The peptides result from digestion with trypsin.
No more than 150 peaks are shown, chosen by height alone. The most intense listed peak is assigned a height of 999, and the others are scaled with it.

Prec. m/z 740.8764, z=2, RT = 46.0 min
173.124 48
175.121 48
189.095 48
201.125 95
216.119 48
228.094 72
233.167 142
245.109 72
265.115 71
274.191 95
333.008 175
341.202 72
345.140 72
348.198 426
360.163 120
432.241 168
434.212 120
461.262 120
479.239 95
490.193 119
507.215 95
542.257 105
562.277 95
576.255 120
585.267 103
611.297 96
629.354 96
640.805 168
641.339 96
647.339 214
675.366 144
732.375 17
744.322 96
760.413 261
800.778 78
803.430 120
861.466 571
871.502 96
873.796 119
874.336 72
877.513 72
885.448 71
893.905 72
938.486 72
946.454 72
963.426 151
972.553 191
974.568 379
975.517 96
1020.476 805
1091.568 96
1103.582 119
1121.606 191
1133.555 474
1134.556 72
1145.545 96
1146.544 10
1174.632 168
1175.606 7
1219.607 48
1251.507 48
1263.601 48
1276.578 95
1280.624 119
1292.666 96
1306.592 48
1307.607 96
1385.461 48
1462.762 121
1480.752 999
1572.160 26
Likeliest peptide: SIFIGC(cam)QLQC(cam)VR, 0.90
Mods: carbamidomethylation on C6 and carbamidomethylation on C10
Molecular formula: C63H105N19O18S2
Error: +3.8 ppm
Matched intensity: 43%
Cleavages seen: 10 of 11
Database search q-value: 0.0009
Precursor neutral mass: 1479.738 Da
Residues whose order the peaks leave open: S1-I2
Annotated peaks: 173.124 a2 | 175.121 y1 | 201.125 b2 | 274.191 y2 | 348.198 b3 | 434.212 y3 | 461.262 b4 | 562.277 y4 | 640.805 y10^2+ | 675.366 y5 | 732.375 prec-NH3^2+ | 803.430 y6 | 946.454 y7-NH3 | 963.426 y7 | 1020.476 y8 | 1133.555 y9 | 1134.556 y9 iso1 | 1263.601 y10-NH3 | 1280.624 y10 | 1306.592 b11 | 1480.752 prec